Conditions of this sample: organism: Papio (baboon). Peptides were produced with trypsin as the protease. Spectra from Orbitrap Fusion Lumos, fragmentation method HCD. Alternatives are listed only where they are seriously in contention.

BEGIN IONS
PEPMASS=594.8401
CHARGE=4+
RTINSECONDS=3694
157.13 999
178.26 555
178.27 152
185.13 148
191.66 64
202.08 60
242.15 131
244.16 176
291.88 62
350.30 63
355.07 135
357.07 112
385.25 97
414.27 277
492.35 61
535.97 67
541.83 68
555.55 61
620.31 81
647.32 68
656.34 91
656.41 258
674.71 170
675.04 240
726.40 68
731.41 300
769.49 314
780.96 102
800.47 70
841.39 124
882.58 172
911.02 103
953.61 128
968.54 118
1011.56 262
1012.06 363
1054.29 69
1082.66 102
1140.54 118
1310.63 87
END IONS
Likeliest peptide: AIGISNFNHLQVEAILNKPGLK
Conf.: strong, 90%
Other contenders: none close
Calculated mass: 2375.3325 Da
Error: -0.5 ppm
Intensity explained: 63%
Backbone bonds with an ion: 10 of 21
Residues the ladder does not order: A1-I2, S5-N6, F7-V12, N17-K18, P19-K22
Fragment annotation: 414.27: y(4); 656.41: y(6); 769.49: y(7); 385.25: y(7)^2; 882.58: y(8); 953.61: y(9); 1082.66: y(10); 541.83: y(10)^2; 911.02: y(16)^2; 1011.56: y(18)^2; 674.71: y(18)^3; 731.41: y(20)^3; 185.13: b(2); 242.15: b(3); 157.13: a(2); 202.08: int. SN; 675.04: y(18)^3 iso1; 1012.06: y(18)^2 iso1